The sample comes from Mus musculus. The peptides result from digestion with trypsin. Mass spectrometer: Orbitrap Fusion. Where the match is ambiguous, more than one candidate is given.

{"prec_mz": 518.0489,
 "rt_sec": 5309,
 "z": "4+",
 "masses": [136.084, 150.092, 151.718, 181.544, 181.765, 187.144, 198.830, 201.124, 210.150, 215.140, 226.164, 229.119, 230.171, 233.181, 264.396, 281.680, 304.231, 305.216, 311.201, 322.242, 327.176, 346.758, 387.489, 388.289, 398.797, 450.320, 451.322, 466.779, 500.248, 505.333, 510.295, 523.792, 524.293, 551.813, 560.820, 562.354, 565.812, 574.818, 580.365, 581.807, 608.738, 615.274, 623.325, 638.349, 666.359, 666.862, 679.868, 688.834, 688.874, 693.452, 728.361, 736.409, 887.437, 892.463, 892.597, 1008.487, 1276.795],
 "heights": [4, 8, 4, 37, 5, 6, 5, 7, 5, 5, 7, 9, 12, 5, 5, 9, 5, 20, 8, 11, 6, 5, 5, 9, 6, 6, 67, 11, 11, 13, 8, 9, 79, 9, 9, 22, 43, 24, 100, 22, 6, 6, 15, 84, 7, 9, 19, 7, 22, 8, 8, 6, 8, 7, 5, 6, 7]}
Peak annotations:
ion	m/z
y2	580.365
b8^2+	638.349
y1	451.322
y2-18	562.354
b9^2+	688.874
tag ion	305.216
b9-18^2+	679.868
DLRD internal	500.248
y2-18^2+	281.680
b2	229.119
y3	693.452
b6	728.361
a2	201.124
y1^2+	226.164
TI-28 internal	187.144
b10-18^2+	736.409
TI internal	215.140
Rank 1: LDLRDDK(tmtpro)DTIEK(tmtpro) 0.99
Modified residues: a TMTpro tag on K7 and a TMTpro tag on K12
Intensity explained: 47%
Backbone bonds with an ion: 6 of 11
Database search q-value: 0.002
Neutral mass: 2068.166 Da